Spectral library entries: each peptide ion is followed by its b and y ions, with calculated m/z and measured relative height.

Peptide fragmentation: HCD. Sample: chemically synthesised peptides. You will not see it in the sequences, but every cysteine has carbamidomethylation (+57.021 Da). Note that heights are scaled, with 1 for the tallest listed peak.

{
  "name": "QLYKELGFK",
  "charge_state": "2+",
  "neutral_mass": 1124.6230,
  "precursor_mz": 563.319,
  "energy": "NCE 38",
  "mass_to_charge": [147.113, 242.150, 294.181, 351.203, 361.216, 405.213, 442.747, 464.287, 593.329, 721.424, 884.488, 997.572],
  "rel": [0.98, 0.18, 0.48, 0.74, 0.06, 0.11, 0.09, 0.77, 0.75, 0.61, 1.00, 0.10],
  "annotation": ["y(1)+", "b(2)+", "y(2)+", "y(3)+", "y(6)++", "b(3)+", "y(7)++", "y(4)+", "y(5)+", "y(6)+", "y(7)+", "y(8)+"]
}

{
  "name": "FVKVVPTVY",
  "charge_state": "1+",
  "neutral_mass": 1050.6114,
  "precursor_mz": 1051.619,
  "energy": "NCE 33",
  "mass_to_charge": [182.081, 247.144, 281.150, 375.239, 474.307, 479.250, 573.376, 578.318, 670.429, 771.476, 805.482],
  "rel": [0.02, 0.11, 0.06, 0.25, 1.00, 0.30, 0.58, 0.09, 0.02, 0.05, 0.04],
  "annotation": ["y(1)+", "b(2)+", "y(2)+", "b(3)+", "b(4)+", "y(4)+", "b(5)+", "y(5)+", "b(6)+", "b(7)+", "y(7)+"]
}

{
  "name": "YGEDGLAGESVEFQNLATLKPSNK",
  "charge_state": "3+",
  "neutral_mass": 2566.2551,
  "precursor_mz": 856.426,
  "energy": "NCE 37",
  "mass_to_charge": [147.113, 221.092, 261.156, 348.188, 350.135, 445.241, 465.162, 522.183, 573.336, 635.267, 686.420, 706.304, 763.326, 787.467, 858.504, 892.368, 971.588, 979.400, 1078.469, 1085.631, 1207.511, 1213.690, 1360.758, 1489.801],
  "rel": [0.04, 0.24, 0.14, 0.10, 0.10, 1.00, 0.09, 0.02, 0.26, 0.03, 0.06, 0.04, 0.02, 0.17, 0.23, 0.04, 0.08, 0.03, 0.02, 0.08, 0.04, 0.03, 0.05, 0.04],
  "annotation": ["y(1)+", "b(2)+", "y(2)+", "y(3)+", "b(3)+", "y(4)+", "b(4)+", "b(5)+", "y(5)+", "b(6)+", "y(6)+", "b(7)+", "b(8)+", "y(7)+", "y(8)+", "b(9)+", "y(9)+", "b(10)+", "b(11)+", "y(10)+", "b(12)+", "y(11)+", "y(12)+", "y(13)+"]
}

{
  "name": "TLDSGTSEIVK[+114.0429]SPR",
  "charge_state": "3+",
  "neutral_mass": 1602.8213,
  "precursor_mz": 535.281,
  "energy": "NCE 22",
  "mass_to_charge": [215.139, 272.172, 301.174, 330.166, 350.709, 359.204, 407.251, 515.288, 565.812, 575.267, 594.323, 601.342, 623.320, 637.839, 662.299, 695.352, 700.410, 751.894, 791.342, 813.494, 904.426, 942.537, 1029.569],
  "rel": [0.26, 0.05, 0.03, 0.05, 0.05, 0.14, 0.04, 0.02, 0.02, 0.02, 0.07, 0.19, 0.02, 0.12, 0.01, 1.00, 0.18, 0.06, 0.06, 0.06, 0.04, 0.03, 0.04],
  "annotation": ["b(2)+", "y(2)+", "y(4)++", "b(3)+", "y(5)++", "y(3)+", "y(6)++", "y(8)++", "y(9)++", "b(6)+", "y(10)++", "y(4)+", "b(11)++", "y(11)++", "b(7)+", "y(12)++", "y(5)+", "y(13)++", "b(8)+", "y(6)+", "b(9)+", "y(7)+", "y(8)+"]
}

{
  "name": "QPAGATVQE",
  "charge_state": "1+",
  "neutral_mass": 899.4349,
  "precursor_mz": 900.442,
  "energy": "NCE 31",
  "mass_to_charge": [226.119, 276.119, 297.156, 354.177, 375.187, 425.214, 476.235, 526.262, 604.294, 625.330, 753.389, 772.384],
  "rel": [0.37, 0.53, 1.00, 0.22, 0.13, 0.46, 0.10, 0.41, 0.06, 0.51, 0.08, 0.97],
  "annotation": ["b(2)+", "y(2)+", "b(3)+", "b(4)+", "y(3)+", "b(5)+", "y(4)+", "b(6)+", "y(6)+", "b(7)+", "b(8)+", "y(8)+"]
}

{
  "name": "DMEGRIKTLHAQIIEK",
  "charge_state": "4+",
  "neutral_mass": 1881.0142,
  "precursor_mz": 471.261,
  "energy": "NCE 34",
  "mass_to_charge": [147.113, 247.075, 276.155, 351.213, 389.239, 394.541, 419.743, 460.907, 476.285, 498.601, 502.324, 502.975, 526.809, 536.296, 545.990, 589.670, 590.856, 591.308, 626.827, 630.382, 690.856, 701.419, 747.398, 838.478],
  "rel": [0.58, 0.12, 0.16, 0.02, 0.10, 0.02, 0.19, 0.07, 0.03, 0.03, 0.12, 0.37, 0.07, 0.03, 1.00, 0.14, 0.03, 0.10, 0.05, 0.06, 0.07, 0.17, 0.10, 0.05],
  "annotation": ["y(1)+", "b(2)+", "y(2)+", "y(6)++", "y(3)+", "b(10)+++", "y(7)++", "b(12)+++", "y(8)++", "b(13)+++", "y(4)+", "y(13)+++", "y(9)++", "b(14)+++", "y(14)+++", "y(15)+++", "y(10)++", "b(10)++", "b(11)++", "y(5)+", "b(12)++", "y(6)+", "b(13)++", "y(7)+"]
}

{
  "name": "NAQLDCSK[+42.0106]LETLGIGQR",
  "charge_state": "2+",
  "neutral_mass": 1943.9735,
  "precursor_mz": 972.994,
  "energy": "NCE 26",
  "mass_to_charge": [175.119, 186.087, 314.146, 360.199, 427.230, 473.283, 530.305, 542.257, 643.389, 702.288, 744.436, 816.425, 873.479, 880.454, 959.425, 986.563, 1072.509, 1156.668, 1243.700, 1403.731, 1518.758, 1585.789, 1631.842],
  "rel": [0.07, 0.13, 0.76, 0.98, 0.17, 0.15, 1.00, 0.15, 0.29, 0.06, 0.65, 0.05, 0.82, 0.16, 0.15, 0.79, 0.07, 0.30, 0.50, 0.48, 0.92, 0.07, 0.45],
  "annotation": ["y(1)+", "b(2)+", "b(3)+", "y(3)+", "b(4)+", "y(4)+", "y(5)+", "b(5)+", "y(6)+", "b(6)+", "y(7)+", "y(14)++", "y(8)+", "y(15)++", "b(8)+", "y(9)+", "b(9)+", "y(10)+", "y(11)+", "y(12)+", "y(13)+", "b(14)+", "y(14)+"]
}

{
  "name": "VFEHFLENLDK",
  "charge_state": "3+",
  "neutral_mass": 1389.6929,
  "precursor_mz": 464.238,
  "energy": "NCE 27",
  "mass_to_charge": [147.113, 247.144, 262.140, 375.224, 489.267, 508.264, 513.246, 572.785, 618.309, 646.320, 660.314, 731.393, 773.398, 878.462, 1015.521],
  "rel": [0.09, 0.05, 0.10, 0.04, 0.09, 0.56, 0.04, 0.22, 0.13, 1.00, 0.03, 0.13, 0.01, 0.18, 0.04],
  "annotation": ["y(1)+", "b(2)+", "y(2)+", "y(3)+", "y(4)+", "y(8)++", "b(4)+", "y(9)++", "y(5)+", "y(10)++", "b(5)+", "y(6)+", "b(6)+", "y(7)+", "y(8)+"]
}

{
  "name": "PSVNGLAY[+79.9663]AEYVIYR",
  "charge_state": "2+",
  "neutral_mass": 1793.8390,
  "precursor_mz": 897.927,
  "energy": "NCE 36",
  "mass_to_charge": [175.119, 185.092, 284.160, 338.182, 398.203, 451.266, 455.225, 550.335, 568.309, 713.398, 842.441, 913.478, 1156.507, 1227.545, 1340.629, 1397.650, 1511.693],
  "rel": [0.38, 0.55, 0.15, 0.32, 0.13, 0.31, 0.03, 0.20, 0.03, 0.44, 0.20, 0.49, 0.57, 1.00, 0.20, 0.45, 0.22],
  "annotation": ["y(1)+", "b(2)+", "b(3)+", "y(2)+", "b(4)+", "y(3)+", "b(5)+", "y(4)+", "b(6)+", "y(5)+", "y(6)+", "y(7)+", "y(8)+", "y(9)+", "y(10)+", "y(11)+", "y(12)+"]
}

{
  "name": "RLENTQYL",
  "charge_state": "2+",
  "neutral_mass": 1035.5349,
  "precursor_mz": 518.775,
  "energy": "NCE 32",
  "mass_to_charge": [132.102, 270.192, 295.165, 307.666, 399.235, 453.227, 513.278, 614.326, 742.384, 905.448],
  "rel": [0.21, 0.04, 0.32, 0.11, 0.12, 0.04, 0.21, 0.18, 1.00, 0.17],
  "annotation": ["y(1)+", "b(2)+", "y(2)+", "b(5)++", "b(3)+", "b(7)++", "b(4)+", "b(5)+", "b(6)+", "b(7)+"]
}

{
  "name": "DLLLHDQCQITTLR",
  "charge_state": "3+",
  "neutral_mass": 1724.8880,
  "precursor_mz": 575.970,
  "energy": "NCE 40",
  "mass_to_charge": [175.119, 229.118, 288.203, 342.202, 389.251, 490.298, 592.345, 603.382, 636.312, 707.372, 731.441, 835.431, 891.472, 1019.530, 1134.557],
  "rel": [0.41, 0.59, 0.10, 0.12, 0.15, 1.00, 0.07, 0.51, 0.20, 0.12, 0.20, 0.12, 0.10, 0.15, 0.29],
  "annotation": ["y(1)+", "b(2)+", "y(2)+", "b(3)+", "y(3)+", "y(4)+", "b(5)+", "y(5)+", "y(10)++", "b(6)+", "y(6)+", "b(7)+", "y(7)+", "y(8)+", "y(9)+"]
}

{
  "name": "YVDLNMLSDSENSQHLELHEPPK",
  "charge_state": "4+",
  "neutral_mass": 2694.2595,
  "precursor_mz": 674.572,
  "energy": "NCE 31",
  "mass_to_charge": [147.113, 244.166, 263.139, 304.164, 341.218, 360.706, 378.166, 470.261, 491.250, 550.298, 587.280, 605.293, 607.320, 657.844, 714.865, 736.333, 779.386, 822.902, 849.446, 880.416, 923.932, 962.531, 980.474, 1045.994, 1051.476, 1099.589, 1103.016, 1227.648, 1314.680, 1428.723],
  "rel": [0.05, 0.15, 0.19, 0.02, 1.00, 0.02, 0.20, 0.07, 0.04, 0.05, 0.03, 0.23, 0.05, 0.05, 0.13, 0.24, 0.10, 0.26, 0.09, 0.24, 0.91, 0.08, 0.22, 0.06, 0.02, 0.09, 0.04, 0.01, 0.03, 0.02],
  "annotation": ["y(1)+", "y(2)+", "b(2)+", "y(5)++", "y(3)+", "y(6)++", "b(3)+", "y(4)+", "b(4)+", "y(9)++", "y(15)+++", "b(5)+", "y(5)+", "y(11)++", "y(12)++", "b(6)+", "y(13)++", "y(14)++", "y(7)+", "y(15)++", "y(16)++", "y(8)+", "y(17)++", "y(18)++", "b(9)+", "y(9)+", "y(19)++", "y(10)+", "y(11)+", "y(12)+"]
}

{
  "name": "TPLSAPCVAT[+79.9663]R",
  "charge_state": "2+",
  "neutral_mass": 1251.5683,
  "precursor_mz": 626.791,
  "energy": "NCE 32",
  "mass_to_charge": [175.119, 199.108, 312.192, 399.224, 470.261, 576.268, 783.322, 854.359, 897.450, 941.391, 1054.475],
  "rel": [0.47, 0.87, 0.65, 0.60, 0.32, 0.14, 1.00, 0.28, 0.13, 0.71, 0.25],
  "annotation": ["y(1)+", "b(2)+", "b(3)+", "b(4)+", "b(5)+", "y(10)++", "y(6)+", "y(7)+", "b(9)+", "y(8)+", "y(9)+"]
}